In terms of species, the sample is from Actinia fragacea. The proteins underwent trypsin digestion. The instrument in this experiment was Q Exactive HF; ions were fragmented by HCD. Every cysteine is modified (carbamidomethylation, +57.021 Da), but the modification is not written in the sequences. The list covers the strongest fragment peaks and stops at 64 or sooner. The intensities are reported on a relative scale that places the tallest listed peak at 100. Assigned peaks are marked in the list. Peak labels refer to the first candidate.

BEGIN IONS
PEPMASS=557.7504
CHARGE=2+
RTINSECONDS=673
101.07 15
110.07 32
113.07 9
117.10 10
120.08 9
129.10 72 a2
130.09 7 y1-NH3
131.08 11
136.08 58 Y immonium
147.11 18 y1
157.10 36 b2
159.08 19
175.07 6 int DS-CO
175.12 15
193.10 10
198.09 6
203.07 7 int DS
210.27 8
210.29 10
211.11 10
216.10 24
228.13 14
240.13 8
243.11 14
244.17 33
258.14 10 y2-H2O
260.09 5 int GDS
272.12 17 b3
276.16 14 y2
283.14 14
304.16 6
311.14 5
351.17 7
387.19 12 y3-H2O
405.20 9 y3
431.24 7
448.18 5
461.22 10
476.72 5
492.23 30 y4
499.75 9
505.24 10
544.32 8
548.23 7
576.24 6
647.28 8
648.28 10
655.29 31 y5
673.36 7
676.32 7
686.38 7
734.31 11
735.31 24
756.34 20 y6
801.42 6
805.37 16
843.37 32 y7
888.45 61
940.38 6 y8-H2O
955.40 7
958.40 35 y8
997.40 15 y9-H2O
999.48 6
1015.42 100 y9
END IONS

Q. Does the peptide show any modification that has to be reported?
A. None.

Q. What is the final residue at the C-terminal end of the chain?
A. K = lysine.

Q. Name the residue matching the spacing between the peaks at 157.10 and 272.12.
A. The step is 115.02; aspartate (D) has residue mass 115.03 and matches it.

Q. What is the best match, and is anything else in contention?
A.
1) VGDSTYSEEK, probability 99%

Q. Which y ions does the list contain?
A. y1, y2, y3, y4, y5, y6, y7, y8 and y9.

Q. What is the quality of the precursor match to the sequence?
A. Error in ppm: +3.3 (calculated m/z 557.7486).